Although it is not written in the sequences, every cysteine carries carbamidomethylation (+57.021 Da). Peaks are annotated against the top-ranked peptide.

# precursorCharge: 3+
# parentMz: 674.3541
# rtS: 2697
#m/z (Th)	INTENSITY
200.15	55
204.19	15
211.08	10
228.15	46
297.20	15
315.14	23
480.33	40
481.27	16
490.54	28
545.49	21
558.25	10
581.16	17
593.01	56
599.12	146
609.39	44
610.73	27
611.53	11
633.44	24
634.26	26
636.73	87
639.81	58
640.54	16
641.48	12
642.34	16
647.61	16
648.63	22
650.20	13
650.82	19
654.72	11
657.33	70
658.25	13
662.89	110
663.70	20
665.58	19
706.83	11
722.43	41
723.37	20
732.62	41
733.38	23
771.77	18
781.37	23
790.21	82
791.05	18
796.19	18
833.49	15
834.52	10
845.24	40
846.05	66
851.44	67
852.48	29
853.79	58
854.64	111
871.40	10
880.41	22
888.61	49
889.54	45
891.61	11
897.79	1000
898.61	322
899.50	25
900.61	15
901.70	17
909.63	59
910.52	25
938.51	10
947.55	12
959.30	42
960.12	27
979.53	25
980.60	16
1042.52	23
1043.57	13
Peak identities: 480.33 -> y(4) | 609.39 -> y(5) +E | 722.43 -> y(6) +L | 851.44 -> y(7) +E | 979.53 -> y(8) +K | 490.54 -> y(8)++ | 732.62 -> y(12)++ | 790.21 -> y(13)++ +D | 897.79 -> y(15)++ +SQ | 599.12 -> y(15)+++ | 636.73 -> y(16)+++ +L | 228.15 -> b(2) +NL | 1042.52 -> b(9) | 909.63 -> b(15)++ | 200.15 -> a(2) | 481.27 -> y(4) isotope | 723.37 -> y(6) isotope | 852.48 -> y(7) isotope | 980.60 -> y(8) isotope | 1043.57 -> b(9) isotope
Ranking:
  NLSQDDKLQKELEFEGK [near certain]
Modified residues: none | Chemical formula: C87H141N23O32 | Monoisotopic mass: 2020.0113 Da | Mass error: +14.4 ppm | Explained intensity: 52%

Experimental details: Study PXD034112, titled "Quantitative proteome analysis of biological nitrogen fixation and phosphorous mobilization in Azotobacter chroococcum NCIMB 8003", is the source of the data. Cells washed in phosphate buffer, sonicated, proteins precipitated with 2D Clean-Up kit, resuspended in urea buffer; label-free LC-MS/MS on Orbitrap Fusion. Recorded for this sample: organism: Azotobacter chroococcum; strain: NCIMB 8003; material: cells. The peptides come from proteins digested with trypsin. The peptide ions were fragmented by CID; the mass spectrometer was Orbitrap Fusion. The fragment scans are low resolution (about ±0.5 m/z).